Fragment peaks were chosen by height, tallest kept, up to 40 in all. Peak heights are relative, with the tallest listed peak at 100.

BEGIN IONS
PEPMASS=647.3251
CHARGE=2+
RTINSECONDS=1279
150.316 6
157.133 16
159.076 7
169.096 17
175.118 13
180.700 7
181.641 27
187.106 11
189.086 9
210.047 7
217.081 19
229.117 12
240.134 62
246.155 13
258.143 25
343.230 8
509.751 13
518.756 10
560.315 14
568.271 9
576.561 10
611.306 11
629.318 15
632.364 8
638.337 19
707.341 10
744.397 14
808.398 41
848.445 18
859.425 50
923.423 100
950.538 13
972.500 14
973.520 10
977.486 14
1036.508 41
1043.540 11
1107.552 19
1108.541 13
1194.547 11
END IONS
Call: VSAIDTM(+15.99)NSIAR [very high, 99%]
Elemental formula: C52H92N16O20S | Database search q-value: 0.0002 | Observed mass: 1292.636 Da | Peptide ends: one end was not made by the enzyme | Order not fixed by the main ion series: V1-S2, N8-I10
Annotation: SA internal at 159.076, b2-H2O at 169.096, y1 at 175.118, b2 at 187.106, DT-CO internal at 189.086, DT internal at 217.081, ID internal at 229.117, b3-H2O at 240.134, y2 at 246.155, b3 at 258.143, y9-H2O 2+ at 509.751, y9 2+ at 518.756, y5 at 560.315, y6 at 707.341, y7-CH4SO at 744.397, y7 at 808.398, y8-CH4SO at 859.425, y8 at 923.423, y9-CH4SO at 972.500, y9 at 1036.508, y10-CH4SO at 1043.540, y10 at 1107.552

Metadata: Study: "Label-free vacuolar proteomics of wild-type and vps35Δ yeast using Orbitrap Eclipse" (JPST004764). The sample was obtained from Saccharomyces cerevisiae. Sample details: strain: BY4741; material: isolated vacuoles; genotype: wild type; time: stationary phase. Digestion protease: trypsin. Instrument: Orbitrap Eclipse (fragmentation by HCD).